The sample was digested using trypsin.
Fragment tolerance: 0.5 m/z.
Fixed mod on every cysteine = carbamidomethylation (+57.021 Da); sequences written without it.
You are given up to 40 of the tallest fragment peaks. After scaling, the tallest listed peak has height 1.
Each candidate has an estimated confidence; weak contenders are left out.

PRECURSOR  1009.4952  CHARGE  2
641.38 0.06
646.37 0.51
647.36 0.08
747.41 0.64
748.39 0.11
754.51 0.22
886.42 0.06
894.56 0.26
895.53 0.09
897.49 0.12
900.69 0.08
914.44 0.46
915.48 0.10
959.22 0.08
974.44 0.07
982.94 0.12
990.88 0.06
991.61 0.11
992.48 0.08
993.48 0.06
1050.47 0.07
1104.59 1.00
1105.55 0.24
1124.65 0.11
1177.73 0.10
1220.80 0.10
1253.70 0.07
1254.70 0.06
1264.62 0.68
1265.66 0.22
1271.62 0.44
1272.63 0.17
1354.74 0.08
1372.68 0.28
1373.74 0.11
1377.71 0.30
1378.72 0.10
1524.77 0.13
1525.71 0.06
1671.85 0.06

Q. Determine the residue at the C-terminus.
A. Residue: arginine (R).

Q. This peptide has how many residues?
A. The peptide has 17 residues.

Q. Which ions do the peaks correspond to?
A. y6 646.37; y7 +T 747.41; y8 +F 894.56; y10 +PL 1104.59; y11 +C 1264.62; y12 +L 1377.71; y13 +F 1524.77; y14 +F 1671.85; y15²⁺ +Q 900.69; b5 641.38; b6 +L 754.51; b7 +C 914.44; b9 +PL 1124.65; b10 +F 1271.62; b11 +T 1372.68; b7-NH3 897.49; b10-H2O 1253.70; b11-H2O 1354.74; a7 886.42; y6 M+1 647.36; y7 M+1 748.39; y8 M+1 895.53; b7 M+1 915.48; y10 M+1 1105.55; y11 M+1 1265.66; b10 M+1 1272.63; b11 M+1 1373.74; y12 M+1 1378.72; y13 M+1 1525.71

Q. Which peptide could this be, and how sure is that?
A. FAQFFLCPLFTPSATDR, firm

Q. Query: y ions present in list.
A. y6, y7, y8, y10, y11, y12, y13, y14 and y15.

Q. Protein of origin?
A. Insulin-degrading enzyme (A0A8W8IQI0), residues 165 to 181; it is shared, with other genes numbering 2.